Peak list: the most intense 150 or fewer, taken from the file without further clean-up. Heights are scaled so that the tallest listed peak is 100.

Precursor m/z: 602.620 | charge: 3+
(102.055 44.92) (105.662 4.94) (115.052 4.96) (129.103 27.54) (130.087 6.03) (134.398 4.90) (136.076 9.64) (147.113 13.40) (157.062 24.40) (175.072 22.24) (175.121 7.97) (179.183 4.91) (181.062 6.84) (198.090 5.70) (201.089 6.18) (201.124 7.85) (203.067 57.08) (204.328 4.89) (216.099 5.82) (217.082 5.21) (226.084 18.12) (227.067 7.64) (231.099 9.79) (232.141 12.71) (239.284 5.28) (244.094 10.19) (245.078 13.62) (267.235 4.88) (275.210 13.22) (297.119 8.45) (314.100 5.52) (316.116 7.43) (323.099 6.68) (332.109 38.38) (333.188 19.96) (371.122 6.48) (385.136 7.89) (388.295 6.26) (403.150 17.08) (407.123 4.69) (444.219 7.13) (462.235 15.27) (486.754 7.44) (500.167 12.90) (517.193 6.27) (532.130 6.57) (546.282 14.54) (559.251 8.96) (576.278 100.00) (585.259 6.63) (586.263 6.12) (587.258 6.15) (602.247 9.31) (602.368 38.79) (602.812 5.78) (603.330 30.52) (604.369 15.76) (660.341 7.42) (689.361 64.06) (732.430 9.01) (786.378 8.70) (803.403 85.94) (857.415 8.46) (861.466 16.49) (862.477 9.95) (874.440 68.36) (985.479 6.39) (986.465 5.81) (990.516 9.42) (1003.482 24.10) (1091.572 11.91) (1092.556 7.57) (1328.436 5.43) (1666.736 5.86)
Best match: ENNEDLTEEQSEIKK
Assignment confidence: very high, 99%
Modifications: none
Formula: C73H120N20O33
Calculated mass: 1804.8327 Da
Intensity explained: 22%
Cleavages seen: 10 of 14
Source protein: GrpE protein homolog, mitochondrial (MGE1, P38523)
Taxon: Saccharomyces cerevisiae
Precursor neutral mass: 1804.838 Da
Stretches of unproven order: E1-N2, N3-E4, D5-L6, S11-E12
Peaks accounted for: 147.113 y1 | 275.210 y2 | 388.295 y3 | 604.369 y5 | 732.430 y6 | 861.466 y7 | 990.516 y8 | 1091.572 y9 | 546.282 y9^2 | 660.341 y11^2 | 244.094 b2 | 129.103 y1-H2O | 130.087 y1-NH3 | 486.754 y8-H2O^2 | 226.084 b2-H2O | 227.067 b2-NH3 | 102.055 a1 | 216.099 a2 | 862.477 y7 13C

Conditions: The specimen is from Saccharomyces cerevisiae. Conditions of this sample: material: mitochondria; genotype: wild type; method: Orbitrap Exploris 480, DDA positive mode. The proteins had been digested by trypsin. Fragmentation mode: HCD.